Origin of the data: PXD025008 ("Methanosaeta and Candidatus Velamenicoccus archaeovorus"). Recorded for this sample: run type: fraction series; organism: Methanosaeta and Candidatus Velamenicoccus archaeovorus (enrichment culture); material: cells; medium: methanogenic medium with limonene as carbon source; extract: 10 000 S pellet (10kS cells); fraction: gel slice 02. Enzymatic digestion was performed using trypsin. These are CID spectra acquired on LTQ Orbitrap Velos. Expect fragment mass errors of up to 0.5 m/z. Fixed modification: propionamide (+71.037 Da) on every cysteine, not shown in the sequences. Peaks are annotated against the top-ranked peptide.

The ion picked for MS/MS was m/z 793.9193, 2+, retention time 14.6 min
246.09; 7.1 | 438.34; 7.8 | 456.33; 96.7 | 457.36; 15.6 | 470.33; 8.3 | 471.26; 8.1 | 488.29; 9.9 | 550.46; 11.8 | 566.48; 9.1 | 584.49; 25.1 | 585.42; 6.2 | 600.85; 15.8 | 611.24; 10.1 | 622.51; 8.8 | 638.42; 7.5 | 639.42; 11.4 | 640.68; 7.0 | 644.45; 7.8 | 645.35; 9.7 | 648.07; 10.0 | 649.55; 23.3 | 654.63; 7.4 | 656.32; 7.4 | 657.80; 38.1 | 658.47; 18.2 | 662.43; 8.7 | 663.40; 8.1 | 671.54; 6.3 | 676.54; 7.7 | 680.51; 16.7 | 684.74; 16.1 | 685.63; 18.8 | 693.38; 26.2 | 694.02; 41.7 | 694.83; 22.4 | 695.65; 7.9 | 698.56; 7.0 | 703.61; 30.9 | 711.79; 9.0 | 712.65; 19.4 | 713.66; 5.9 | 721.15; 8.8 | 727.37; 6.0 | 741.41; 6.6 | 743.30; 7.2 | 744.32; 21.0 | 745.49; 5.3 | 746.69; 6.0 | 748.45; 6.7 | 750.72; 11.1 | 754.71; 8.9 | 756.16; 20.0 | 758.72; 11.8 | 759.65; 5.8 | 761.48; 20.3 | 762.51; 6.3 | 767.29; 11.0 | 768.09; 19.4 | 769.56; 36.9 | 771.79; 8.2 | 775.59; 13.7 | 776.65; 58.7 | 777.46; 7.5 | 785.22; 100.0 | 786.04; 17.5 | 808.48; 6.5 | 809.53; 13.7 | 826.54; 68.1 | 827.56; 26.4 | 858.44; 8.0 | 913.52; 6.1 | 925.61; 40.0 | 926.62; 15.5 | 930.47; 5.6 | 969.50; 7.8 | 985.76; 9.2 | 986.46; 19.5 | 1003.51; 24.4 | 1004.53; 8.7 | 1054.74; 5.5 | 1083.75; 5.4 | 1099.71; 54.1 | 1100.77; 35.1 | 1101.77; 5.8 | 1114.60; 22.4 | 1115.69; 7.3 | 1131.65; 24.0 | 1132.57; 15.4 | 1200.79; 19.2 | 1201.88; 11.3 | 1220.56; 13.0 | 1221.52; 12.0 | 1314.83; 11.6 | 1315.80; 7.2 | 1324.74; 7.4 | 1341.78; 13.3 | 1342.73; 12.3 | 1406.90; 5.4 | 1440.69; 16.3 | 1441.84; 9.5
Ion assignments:
246.09  y2 +VK
456.33  y4 +PI
584.49  y5 +K
712.65  y6 +Q
826.54  y7 +N
925.61  y8 +V
1099.71  y9 +C
550.46  y9 2+
1200.79  y10 +T
1314.83  y11 +N
657.80  y11 2+
750.72  y13 2+ +NA
488.29  b5
662.43  b6 +C
761.48  b7 +V
1003.51  b9 +NQ
1131.65  b10 +K
1341.78  b12 +PI
1440.69  b13 +V
438.34  y4-H2O
808.48  y7-H2O
809.53  y7-NH3
470.33  b5-H2O
644.45  b6-H2O
645.35  b6-NH3
743.30  b7-H2O
744.32  b7-NH3
858.44  b8-NH3
986.46  b9-NH3
1114.60  b10-NH3
1324.74  b12-NH3
566.48  y5-H2O or b10 2+
785.22  p-H2O 2+
457.36  y4 13C
585.42  y5 13C
713.66  y6 13C
745.49  b7-NH3 13C
762.51  b7 13C
827.56  y7 13C
926.62  y8 13C
1004.53  b9 13C
1100.77  y9 13C
1115.69  b10-NH3 13C
1132.57  b10 13C
1201.88  y10 13C
1315.80  y11 13C
1342.73  b12 13C
1441.84  b13 13C
First choice: SNANTCVNQKPIVK
Chance of being right: 99%
Formula: C66H115N21O22S
Calculated monoisotopic mass: 1585.8246 Da
Backbone bonds with an ion: 11 of 13
Residues the ladder does not order: N2-A3, P11-I12